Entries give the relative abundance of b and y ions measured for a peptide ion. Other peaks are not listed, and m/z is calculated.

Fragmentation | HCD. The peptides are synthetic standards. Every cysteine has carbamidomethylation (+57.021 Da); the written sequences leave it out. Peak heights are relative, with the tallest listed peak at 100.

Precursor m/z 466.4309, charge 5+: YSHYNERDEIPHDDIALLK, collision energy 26
{147.113, 27%} <y1>; {187.144, 3%} <y3++>; {222.663, 3%} <y4++>
{260.197, 23%} <y2>; {373.281, 27%} <y3>; {388.162, 3%} <b3>
{444.318, 17%} <y4>; {462.761, 2%} <y8++>; {511.287, 8%} <y9++>
{552.906, 2%} <b13+++>; {591.248, 100%} <b14+++>; {597.744, 8%} <b9++>
{628.943, 18%} <b15+++>; {647.662, 15%} <y16+++>; {652.622, 16%} <b16+++>
{654.286, 8%} <b10++>; {672.429, 3%} <y6>; {787.456, 7%} <y7>
{886.369, 3%} <b14++>

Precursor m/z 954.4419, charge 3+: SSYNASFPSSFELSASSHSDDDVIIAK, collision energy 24
{175.071, 1%} <b2>; {218.150, 2%} <y2>; {331.234, 3%} <y3>
{338.135, 2%} <b3>; {444.318, 1%} <y4>; {452.178, 4%} <b4>
{523.215, 9%} <b5>; {543.386, 2%} <y5>; {610.247, 3%} <b6>
{658.413, 1%} <y6>; {722.849, 1%} <y14++>; {757.315, 5%} <b7>
{843.913, 1%} <y16++>; {917.447, 2%} <y17++>; {960.963, 3%} <y18++>
{975.499, 2%} <y9>; {1004.479, 4%} <y19++>; {1053.005, 100%} <y20++>
{1112.558, 2%} <y10>; {1126.540, 30%} <y21++>; {1170.056, 42%} <y22++>
{1199.590, 1%} <y11>; {1205.574, 14%} <y23++>; {1262.596, 9%} <y24++>
{1286.622, 2%} <y12>; {1357.659, 2%} <y13>; {1444.691, 2%} <y14>

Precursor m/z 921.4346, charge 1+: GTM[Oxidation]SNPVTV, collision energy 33
{159.076, 3%} <b2>; {219.134, 50%} <y2>; {306.112, 27%} <b3>
{318.202, 6%} <y3>; {393.144, 14%} <b4>; {415.255, 100%} <y4>
{507.187, 19%} <b5>; {529.298, 5%} <y5>; {604.240, 18%} <b6>
{703.308, 21%} <b7>; {804.356, 8%} <b8>

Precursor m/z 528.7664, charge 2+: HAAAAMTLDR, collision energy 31
{175.119, 20%} <y1>; {209.103, 91%} <b2>; {280.140, 12%} <b3>
{351.178, 10%} <b4>; {422.215, 6%} <b5>; {504.278, 5%} <y4>
{553.255, 3%} <b6>; {635.318, 7%} <y5>; {706.355, 15%} <y6>
{777.392, 29%} <y7>; {848.429, 100%} <y8>; {882.414, 5%} <b9>
{919.467, 56%} <y9>

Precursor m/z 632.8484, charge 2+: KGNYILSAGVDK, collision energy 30
{147.113, 16%} <y1>; {186.124, 2%} <b2>; {262.140, 37%} <y2>
{300.167, 22%} <b3>; {361.208, 5%} <y3>; {418.230, 24%} <y4>
{463.230, 45%} <b4>; {489.267, 20%} <y5>; {576.314, 100%} <b5>
{689.398, 93%} <b6>; {776.430, 6%} <b7>; {802.467, 51%} <y8>
{847.467, 5%} <b8>; {904.489, 7%} <b9>; {965.530, 52%} <y9>
{1003.557, 10%} <b10>; {1118.584, 6%} <b11>

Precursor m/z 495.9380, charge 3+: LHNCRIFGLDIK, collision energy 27
{147.113, 17%} <y1>; {251.150, 31%} <b2>; {260.197, 70%} <y2>
{341.166, 3%} <b5++>; {365.193, 3%} <b3>; {397.708, 2%} <b6++>
{471.242, 6%} <b7++>; {499.753, 4%} <b8++>; {545.329, 2%} <y5>
{556.295, 5%} <b9++>; {561.310, 4%} <y9++>; {613.809, 100%} <b10++>
{618.332, 51%} <y10++>; {670.351, 3%} <b11++>; {686.861, 14%} <y11++>
{692.398, 2%} <y6>; {794.409, 2%} <b6>; {1226.610, 2%} <b10>

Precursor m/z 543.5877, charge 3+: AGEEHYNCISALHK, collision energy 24
{129.066, 7%} <b2>; {147.113, 4%} <y1>; {258.108, 3%} <b3>
{278.166, 8%} <y5++>; {284.172, 7%} <y2>; {334.708, 3%} <y6++>
{397.256, 4%} <y3>; {401.162, 5%} <b7++>; {414.723, 5%} <y7++>
{468.293, 10%} <y4>; {471.745, 2%} <y8++>; {481.177, 34%} <b8++>
{537.719, 6%} <b9++>; {553.277, 4%} <y9++>; {555.325, 100%} <y5>
{581.235, 5%} <b10++>; {621.806, 8%} <y10++>; {668.409, 12%} <y6>
{686.327, 5%} <y11++>; {687.273, 2%} <b6>; {741.825, 5%} <b13++>
{750.849, 13%} <y12++>; {779.359, 24%} <y13++>; {801.316, 5%} <b7>
{828.440, 2%} <y7>; {961.347, 18%} <b8>; {1074.431, 2%} <b9>

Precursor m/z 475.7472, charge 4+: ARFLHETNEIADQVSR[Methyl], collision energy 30
{189.135, 7%} <y1>; {252.150, 1%} <y4++>; {276.167, 25%} <y2>
{313.182, 2%} <b5++>; {375.235, 23%} <y3>; {377.703, 7%} <b6++>
{428.227, 8%} <b7++>; {485.249, 29%} <b8++>; {488.298, 5%} <b4>
{503.294, 15%} <y4>; {549.770, 100%} <b9++>; {606.312, 11%} <b10++>
{618.321, 18%} <y5>; {625.357, 9%} <b5>; {641.831, 5%} <b11++>
{689.358, 18%} <y6>; {699.344, 6%} <b12++>; {754.399, 6%} <b6>
{763.373, 1%} <b13++>; {855.447, 2%} <b7>; {969.490, 1%} <b8>
{1098.533, 4%} <b9>

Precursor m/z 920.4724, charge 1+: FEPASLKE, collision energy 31
{276.155, 31%} <y2>; {277.118, 16%} <b2>; {374.171, 9%} <b3>
{389.239, 11%} <y3>; {445.208, 8%} <b4>; {476.271, 15%} <y4>
{532.240, 11%} <b5>; {547.309, 3%} <y5>; {644.361, 100%} <y6>
{645.324, 18%} <b6>; {773.404, 3%} <y7>

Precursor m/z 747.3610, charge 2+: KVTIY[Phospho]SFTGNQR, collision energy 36
{175.119, 23%} <y1>; {228.171, 22%} <b2>; {303.178, 9%} <y2>
{329.218, 13%} <b3>; {417.220, 8%} <y3>; {442.302, 5%} <b4>
{474.242, 34%} <y4>; {575.290, 35%} <y5>; {583.255, 4%} <y9++>
{633.779, 3%} <y10++>; {685.332, 3%} <b5>; {722.358, 28%} <y6>
{809.390, 71%} <y7>; {1052.420, 100%} <y8>; {1165.504, 37%} <y9>
{1266.551, 75%} <y10>; {1365.620, 15%} <y11>

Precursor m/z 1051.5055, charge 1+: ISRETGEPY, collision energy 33
{182.081, 3%} <y1>; {201.123, 2%} <b2>; {279.134, 32%} <y2>
{357.224, 14%} <b3>; {486.267, 9%} <b4>; {587.315, 4%} <b5>
{644.336, 10%} <b6>; {773.379, 100%} <b7>; {851.389, 6%} <y7>
{870.432, 9%} <b8>; {938.421, 5%} <y8>

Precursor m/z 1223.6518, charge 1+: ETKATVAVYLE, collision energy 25
{430.230, 8%} <b4>; {531.277, 12%} <b5>; {630.346, 41%} <b6>
{701.383, 32%} <b7>; {800.451, 100%} <b8>; {963.515, 63%} <b9>
{993.562, 6%} <y9>; {1076.599, 57%} <b10>; {1094.609, 8%} <y10>

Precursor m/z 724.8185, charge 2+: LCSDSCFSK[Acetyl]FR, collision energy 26
{175.119, 8%} <y1>; {274.122, 34%} <b2>; {322.187, 10%} <y2>
{361.154, 3%} <b3>; {476.181, 4%} <b4>; {492.293, 7%} <y3>
{668.276, 23%} <y10++>; {726.393, 19%} <y5>; {886.424, 13%} <y6>
{973.456, 27%} <y7>; {1088.483, 22%} <y8>; {1175.515, 100%} <y9>
{1335.546, 3%} <y10>

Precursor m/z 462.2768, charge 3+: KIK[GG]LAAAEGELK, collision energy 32
{147.113, 26%} <y1>; {242.186, 11%} <b2>; {260.197, 48%} <y2>
{299.208, 6%} <b4++>; {446.261, 63%} <y4>; {484.324, 22%} <b3>
{575.304, 79%} <y5>; {597.408, 30%} <b4>; {646.341, 100%} <y6>
{668.445, 42%} <b5>; {717.378, 86%} <y7>; {739.482, 24%} <b6>
{788.415, 29%} <y8>; {810.520, 5%} <b7>; {901.499, 7%} <y9>